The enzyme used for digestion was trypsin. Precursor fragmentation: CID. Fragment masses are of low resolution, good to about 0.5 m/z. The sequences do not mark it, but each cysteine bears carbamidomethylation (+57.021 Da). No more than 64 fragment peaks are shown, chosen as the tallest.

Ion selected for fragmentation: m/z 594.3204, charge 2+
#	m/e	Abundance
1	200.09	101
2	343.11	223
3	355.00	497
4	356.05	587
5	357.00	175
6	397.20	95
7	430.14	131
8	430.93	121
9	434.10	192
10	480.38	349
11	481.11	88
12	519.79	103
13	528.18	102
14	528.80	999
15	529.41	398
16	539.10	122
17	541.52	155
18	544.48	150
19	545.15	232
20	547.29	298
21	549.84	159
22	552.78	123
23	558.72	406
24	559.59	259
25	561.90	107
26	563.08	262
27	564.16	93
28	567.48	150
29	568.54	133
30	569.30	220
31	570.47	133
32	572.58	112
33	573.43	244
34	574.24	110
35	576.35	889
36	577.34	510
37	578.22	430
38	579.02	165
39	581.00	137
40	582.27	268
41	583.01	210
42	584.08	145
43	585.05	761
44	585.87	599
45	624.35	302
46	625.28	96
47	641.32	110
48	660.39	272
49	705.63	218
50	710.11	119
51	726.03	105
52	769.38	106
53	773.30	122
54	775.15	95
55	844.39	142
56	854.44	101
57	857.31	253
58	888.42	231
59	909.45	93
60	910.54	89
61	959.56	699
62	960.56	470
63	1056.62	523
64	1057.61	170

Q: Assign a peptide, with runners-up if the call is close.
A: MPADLIISAEK (confidence 99%)

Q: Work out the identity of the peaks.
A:
397.20 b4-H2O
434.10 y4
480.38 y9^2
528.18 b5
528.80 y10^2
547.29 y5
585.05 precursor-H2O^2
641.32 b6
660.39 y6
888.42 y8
959.56 y9
960.56 y9 isotope
1056.62 y10
1057.61 y10 isotope

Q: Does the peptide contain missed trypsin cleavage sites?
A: None were missed.

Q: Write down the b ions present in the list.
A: b5 and b6.

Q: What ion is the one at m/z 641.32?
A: The peak at m/z 641.32 is assigned to b6, which represents the first 6 residues (MPADLI), charge 1+.

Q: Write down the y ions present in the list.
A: y4, y5, y6, y8, y9 and y10.